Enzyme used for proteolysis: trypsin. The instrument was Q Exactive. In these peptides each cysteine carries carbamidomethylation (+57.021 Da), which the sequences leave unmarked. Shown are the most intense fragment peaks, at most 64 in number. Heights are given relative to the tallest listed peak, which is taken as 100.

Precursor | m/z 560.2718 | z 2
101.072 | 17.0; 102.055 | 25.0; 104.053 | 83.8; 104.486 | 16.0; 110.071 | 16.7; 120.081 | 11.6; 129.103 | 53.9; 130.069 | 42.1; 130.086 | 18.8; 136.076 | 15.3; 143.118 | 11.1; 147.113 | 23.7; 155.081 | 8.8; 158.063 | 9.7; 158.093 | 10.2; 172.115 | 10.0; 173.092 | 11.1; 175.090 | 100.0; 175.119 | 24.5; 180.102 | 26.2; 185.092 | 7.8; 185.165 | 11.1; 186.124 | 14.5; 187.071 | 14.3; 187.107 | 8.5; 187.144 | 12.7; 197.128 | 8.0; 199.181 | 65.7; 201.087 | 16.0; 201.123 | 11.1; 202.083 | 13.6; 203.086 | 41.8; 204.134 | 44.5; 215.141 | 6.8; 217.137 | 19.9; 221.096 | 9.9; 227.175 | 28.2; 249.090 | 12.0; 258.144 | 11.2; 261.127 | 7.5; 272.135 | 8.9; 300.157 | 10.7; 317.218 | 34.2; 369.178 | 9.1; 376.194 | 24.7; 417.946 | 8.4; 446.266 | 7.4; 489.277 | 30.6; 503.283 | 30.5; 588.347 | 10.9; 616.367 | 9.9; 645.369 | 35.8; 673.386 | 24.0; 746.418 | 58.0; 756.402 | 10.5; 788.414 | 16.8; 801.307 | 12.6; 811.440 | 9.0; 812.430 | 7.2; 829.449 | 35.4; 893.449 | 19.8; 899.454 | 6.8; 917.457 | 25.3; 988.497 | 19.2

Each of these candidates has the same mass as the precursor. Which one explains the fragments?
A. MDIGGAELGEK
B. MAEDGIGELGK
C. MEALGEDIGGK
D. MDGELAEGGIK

The answer is MAEDGIGELGK, option B. b and y ions matched to peaks: 3 for A, 11 for B, 4 for C and 4 for D.

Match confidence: confident
Peak labels: 102.055 is imm. E, 104.053 is imm. M, 129.103 is y1-H2O, 130.086 is y1-NH3, 147.113 is y1, 175.090 is a2, 186.124 is y2-H2O, 187.107 is y2-NH3, 203.086 is b2, 204.134 is y2, 300.157 is internal IGE, 317.218 is y3, 446.266 is y4, 503.283 is y5, 616.367 is y6, 673.386 is y7, 788.414 is y8, 899.454 is y9-H2O, 917.457 is y9, 988.497 is y10
Likely also present: ILM(ox)TGVLSNR/2 at m/z 560.31, with 175.119 is y1, 227.175 is b2, 376.194 is y3, 489.277 is y4, 588.347 is y5, 645.369 is y6, 746.418 is y7, 893.449 is y8